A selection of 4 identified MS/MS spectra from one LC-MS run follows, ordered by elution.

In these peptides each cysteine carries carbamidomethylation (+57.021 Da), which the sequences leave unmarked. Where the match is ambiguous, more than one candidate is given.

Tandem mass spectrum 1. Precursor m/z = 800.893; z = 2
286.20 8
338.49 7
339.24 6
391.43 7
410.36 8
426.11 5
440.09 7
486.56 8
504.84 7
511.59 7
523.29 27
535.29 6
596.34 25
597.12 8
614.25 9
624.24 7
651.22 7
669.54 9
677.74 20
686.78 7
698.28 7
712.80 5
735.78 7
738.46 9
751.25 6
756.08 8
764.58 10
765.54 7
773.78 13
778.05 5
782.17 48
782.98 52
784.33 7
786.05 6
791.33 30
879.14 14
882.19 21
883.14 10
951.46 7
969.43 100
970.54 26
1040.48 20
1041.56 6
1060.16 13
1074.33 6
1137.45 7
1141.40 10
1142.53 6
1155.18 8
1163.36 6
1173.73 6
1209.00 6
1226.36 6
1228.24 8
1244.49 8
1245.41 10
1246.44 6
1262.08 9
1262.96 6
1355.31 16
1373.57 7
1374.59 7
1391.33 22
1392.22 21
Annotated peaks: b(3) at 286.20 | y(4) at 410.36 | y(5) at 523.29 | b(7)-H2O at 614.25 | y(6) at 651.22 | y(15)-H2O²⁺ at 677.74 | y(15)²⁺ at 686.78 | y(7) at 738.46 | y(9) at 882.19 | y(9) isotope at 883.14 | y(10)-H2O at 951.46 | y(10) at 969.43 | y(10) isotope at 970.54 | y(11) at 1040.48 | y(11) isotope at 1041.56 | y(12) at 1141.40 | y(12) isotope at 1142.53 | b(14)-H2O at 1244.49 | b(14)-NH3 at 1245.41 | b(14)-NH3 isotope at 1246.44 | b(15)-H2O at 1373.57 | b(15) at 1391.33 | b(15) isotope at 1392.22
Possible identities:
1. VEGSSTASSGSQLAEGK(+6.02), very strong, 99%

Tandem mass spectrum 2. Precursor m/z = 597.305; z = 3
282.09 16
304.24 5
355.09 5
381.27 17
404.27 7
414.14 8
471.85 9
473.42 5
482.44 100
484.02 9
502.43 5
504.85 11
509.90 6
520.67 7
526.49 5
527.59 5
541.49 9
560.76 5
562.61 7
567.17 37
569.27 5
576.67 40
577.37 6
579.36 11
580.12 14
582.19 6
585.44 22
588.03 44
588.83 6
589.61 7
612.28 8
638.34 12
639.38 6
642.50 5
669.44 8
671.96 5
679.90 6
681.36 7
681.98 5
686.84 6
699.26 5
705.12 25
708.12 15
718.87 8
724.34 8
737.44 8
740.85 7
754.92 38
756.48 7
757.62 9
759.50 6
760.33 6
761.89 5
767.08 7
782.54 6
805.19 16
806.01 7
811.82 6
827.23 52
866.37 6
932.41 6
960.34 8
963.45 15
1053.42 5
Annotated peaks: y(2) at 282.09 | y(3) at 381.27 | b(7)²⁺ at 414.14 | y(8)²⁺ at 482.44 | y(4) at 567.17 | b(10)²⁺ at 576.67 | b(11)²⁺ at 612.28 | y(5) at 638.34 | y(5) isotope at 639.38 | b(12)²⁺ or y(12)-NH3²⁺ at 705.12 | y(6) at 737.44 | b(13)²⁺ at 754.92 | b(14)²⁺ at 805.19 | b(7) at 827.23 | y(7) at 866.37 | y(8) at 963.45 | b(9) at 1053.42
Possible identities:
1. NHIEDFAPEVAWVTR(+6.02), very strong, 99%

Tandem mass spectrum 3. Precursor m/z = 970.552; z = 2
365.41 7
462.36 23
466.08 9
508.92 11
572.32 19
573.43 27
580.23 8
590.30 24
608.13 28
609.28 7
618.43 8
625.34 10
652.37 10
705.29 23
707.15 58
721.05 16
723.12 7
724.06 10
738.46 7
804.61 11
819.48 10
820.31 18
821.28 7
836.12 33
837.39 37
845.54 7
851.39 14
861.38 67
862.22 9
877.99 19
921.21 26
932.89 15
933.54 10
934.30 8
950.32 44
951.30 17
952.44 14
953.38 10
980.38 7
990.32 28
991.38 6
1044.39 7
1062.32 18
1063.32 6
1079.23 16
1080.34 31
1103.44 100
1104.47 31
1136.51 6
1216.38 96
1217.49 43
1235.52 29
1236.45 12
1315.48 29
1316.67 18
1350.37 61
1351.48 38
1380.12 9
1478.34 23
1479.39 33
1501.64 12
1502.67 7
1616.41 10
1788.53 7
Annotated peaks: y(4) at 462.36 | y(5)-H2O at 572.32 | y(5) at 590.30 | b(6)-NH3 at 608.13 | b(6)-NH3 isotope at 609.28 | b(6) at 625.34 | y(6) at 705.29 | b(7)-NH3 at 707.15 | b(7) at 724.06 | b(8)-NH3 at 820.31 | b(8)-NH3 isotope at 821.28 | b(8) at 837.39 | y(8) at 861.38 | y(8) isotope at 862.22 | y(17)²⁺ at 921.21 | b(9) at 950.32 | b(9) isotope at 951.30 | y(9) at 990.32 | y(9) isotope at 991.38 | b(10)-NH3 at 1062.32 | b(10)-NH3 isotope at 1063.32 | b(10) at 1079.23 | y(10) at 1103.44 | y(10) isotope at 1104.47 | b(11) at 1136.51 | y(11) at 1216.38 | y(11) isotope at 1217.49 | b(12) at 1235.52 | b(12) isotope at 1236.45 | y(12) at 1315.48 | y(12) isotope at 1316.67 | b(13) at 1350.37 | b(13) isotope at 1351.48 | b(14) at 1478.34 | y(13) at 1501.64 | y(13) isotope at 1502.67
Possible identities:
1. VPAGNWVLIEGVDQPIVK(+6.02), very strong, 99%

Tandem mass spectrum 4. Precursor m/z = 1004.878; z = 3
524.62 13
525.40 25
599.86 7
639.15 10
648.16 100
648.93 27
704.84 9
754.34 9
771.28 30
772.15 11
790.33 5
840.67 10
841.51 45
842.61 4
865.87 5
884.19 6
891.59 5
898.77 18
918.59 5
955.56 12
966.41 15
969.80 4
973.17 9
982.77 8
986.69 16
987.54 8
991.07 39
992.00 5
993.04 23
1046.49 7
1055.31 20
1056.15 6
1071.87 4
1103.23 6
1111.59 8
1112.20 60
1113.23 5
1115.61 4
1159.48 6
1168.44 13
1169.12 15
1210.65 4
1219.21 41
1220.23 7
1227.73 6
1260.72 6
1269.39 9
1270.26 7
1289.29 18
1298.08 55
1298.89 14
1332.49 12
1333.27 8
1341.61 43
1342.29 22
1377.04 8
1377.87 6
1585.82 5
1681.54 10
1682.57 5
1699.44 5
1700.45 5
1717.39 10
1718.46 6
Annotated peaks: y(4) at 525.40 | b(9) at 790.33 | y(14)²⁺ at 841.51 | y(15)²⁺ or b(18)-H2O²⁺ at 898.77 | y(25)³⁺ at 918.59 | y(16)²⁺ at 955.56 | y(17)²⁺ at 991.07 | y(19)²⁺ at 1112.20 | y(20)²⁺ at 1169.12 | y(21)²⁺ at 1219.21 | y(22)-H2O²⁺ at 1260.72 | y(23)-H2O²⁺ at 1289.29 | y(23)²⁺ at 1298.08 | y(24)²⁺ at 1341.61
Possible identities:
1. DGSASGTTLLEALDCILPPTR(+6.02)PTDK(+6.02)PLR(+6.02), very strong, 99%

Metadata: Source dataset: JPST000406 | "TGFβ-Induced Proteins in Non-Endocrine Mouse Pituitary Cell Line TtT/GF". The sample analysed here came from Mus musculus. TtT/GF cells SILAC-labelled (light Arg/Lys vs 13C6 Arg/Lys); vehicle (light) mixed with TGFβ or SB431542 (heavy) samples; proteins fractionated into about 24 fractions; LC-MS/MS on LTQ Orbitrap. The sample: strain: TtT/GF; material: cultured cells; silac mix: vehicle (light) and SB431542 TGFβ receptor I inhibitor (heavy); fraction: fraction 4. The protease here was trypsin. Acquisition instrument: LTQ Orbitrap. Fragment m/z values are accurate only to about 0.5.